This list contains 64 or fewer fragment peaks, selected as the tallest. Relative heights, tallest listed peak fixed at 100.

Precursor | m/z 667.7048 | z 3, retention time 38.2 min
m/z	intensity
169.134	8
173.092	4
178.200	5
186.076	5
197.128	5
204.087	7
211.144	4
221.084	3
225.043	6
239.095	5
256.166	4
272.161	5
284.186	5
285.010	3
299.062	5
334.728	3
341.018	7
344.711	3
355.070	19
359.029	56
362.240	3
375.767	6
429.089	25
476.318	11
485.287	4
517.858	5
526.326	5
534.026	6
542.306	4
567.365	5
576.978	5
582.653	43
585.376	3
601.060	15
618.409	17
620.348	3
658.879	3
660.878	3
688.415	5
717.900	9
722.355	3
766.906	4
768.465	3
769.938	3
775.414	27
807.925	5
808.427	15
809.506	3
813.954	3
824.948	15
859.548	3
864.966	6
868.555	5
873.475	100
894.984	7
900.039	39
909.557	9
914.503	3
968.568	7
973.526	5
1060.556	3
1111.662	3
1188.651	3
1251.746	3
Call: AAIPVDNARPLQNVNGRPV (90%)
Mods: none
Calculated monoisotopic mass: 2000.0916 Da
Precursor error: +0.5 ppm
Cleavages seen: 7 of 18
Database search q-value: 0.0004
Measured neutral mass: 2000.093 Da
Residues the ladder does not order: A8-V14, N15-V19
Peaks accounted for:
169.134	8	?
173.092	4	?
178.200	5	?
186.076	5	?
197.128	5	y_2-H2O
204.087	7	?
211.144	4	?
221.084	3	?
225.043	6	?
239.095	5	?
256.166	4	b_3
272.161	5	?
284.186	5	?
285.010	3	?
299.062	5	?
334.728	3	?
341.018	7	?
344.711	3	?
355.070	19	?
359.029	56	?
362.240	3	?
375.767	6	?
429.089	25	?
476.318	11	?
485.287	4	?
517.858	5	?
526.326	5	?
534.026	6	?
542.306	4	y_5
567.365	5	?
576.978	5	?
582.653	43	y_16^3
585.376	3	?
601.060	15	?
618.409	17	?
620.348	3	y_17^3
658.879	3	?
660.878	3	y_12^2
688.415	5	?
717.900	9	y_13^2
722.355	3	?
766.906	4	y_14-NH3^2
768.465	3	?
769.938	3	?
775.414	27	y_14^2
807.925	5	?
808.427	15	?
809.506	3	?
813.954	3	?
824.948	15	y_15^2
859.548	3	?
864.966	6	y_16-NH3^2
868.555	5	?
873.475	100	y_16^2
894.984	7	?
900.039	39	?
909.557	9	?
914.503	3	?
968.568	7	?
973.526	5	?
1060.556	3	?
1111.662	3	?
1188.651	3	?
1251.746	3	?

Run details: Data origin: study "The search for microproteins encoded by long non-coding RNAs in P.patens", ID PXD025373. This sample is of Physcomitrium patens origin. No enzymatic digestion preceded the measurement of these peptides. The measurements used Q Exactive HF as the mass spectrometer and HCD for fragmentation.